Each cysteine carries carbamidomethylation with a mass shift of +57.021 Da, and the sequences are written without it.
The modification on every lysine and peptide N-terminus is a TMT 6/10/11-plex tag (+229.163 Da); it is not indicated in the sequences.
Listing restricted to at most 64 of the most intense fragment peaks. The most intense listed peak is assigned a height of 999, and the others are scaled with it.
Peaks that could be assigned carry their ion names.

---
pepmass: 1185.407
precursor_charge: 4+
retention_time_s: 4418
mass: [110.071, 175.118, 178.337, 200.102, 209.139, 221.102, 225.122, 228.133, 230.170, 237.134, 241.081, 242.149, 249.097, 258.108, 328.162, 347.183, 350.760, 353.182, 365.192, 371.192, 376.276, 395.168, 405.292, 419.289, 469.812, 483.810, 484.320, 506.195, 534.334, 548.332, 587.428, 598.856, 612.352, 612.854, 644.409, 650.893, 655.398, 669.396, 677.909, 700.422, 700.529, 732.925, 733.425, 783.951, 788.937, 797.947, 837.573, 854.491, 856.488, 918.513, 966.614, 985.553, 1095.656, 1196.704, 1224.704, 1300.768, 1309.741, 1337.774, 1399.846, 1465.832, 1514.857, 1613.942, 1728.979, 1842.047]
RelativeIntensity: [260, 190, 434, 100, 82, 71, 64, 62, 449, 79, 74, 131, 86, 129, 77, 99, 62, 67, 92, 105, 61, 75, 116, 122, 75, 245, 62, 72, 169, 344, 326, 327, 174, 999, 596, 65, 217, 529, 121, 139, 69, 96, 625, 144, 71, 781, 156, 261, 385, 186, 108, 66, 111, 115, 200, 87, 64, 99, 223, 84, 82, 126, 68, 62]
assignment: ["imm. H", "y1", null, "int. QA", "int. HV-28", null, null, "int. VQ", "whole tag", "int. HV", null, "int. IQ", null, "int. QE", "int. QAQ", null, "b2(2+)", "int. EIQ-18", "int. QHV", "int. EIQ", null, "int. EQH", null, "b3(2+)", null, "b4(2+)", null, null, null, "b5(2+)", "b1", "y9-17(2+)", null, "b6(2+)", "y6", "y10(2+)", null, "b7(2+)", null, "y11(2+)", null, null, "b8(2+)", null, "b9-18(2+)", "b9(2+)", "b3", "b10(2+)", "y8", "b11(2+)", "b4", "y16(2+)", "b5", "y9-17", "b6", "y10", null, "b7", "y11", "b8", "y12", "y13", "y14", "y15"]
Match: KLHEEEIQELQAQIQEQHVQIDVDVSKPDLTAALR
Estimated probability: 99%
Could also be: none close
Modifications: only the fixed ones
Matched intensity: 81%
Bond coverage: 21 of 34
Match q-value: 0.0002
Species: Homo sapiens
Measured neutral mass: 4737.599 Da
Residues whose order the peaks leave open: A12-V19, S26-K27, P28-D29, L30-L34

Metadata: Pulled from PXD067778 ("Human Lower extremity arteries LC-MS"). The specimen is from Homo sapiens. The digestion used trypsin. Data were collected with HCD fragmentation on TripleTOF 5600.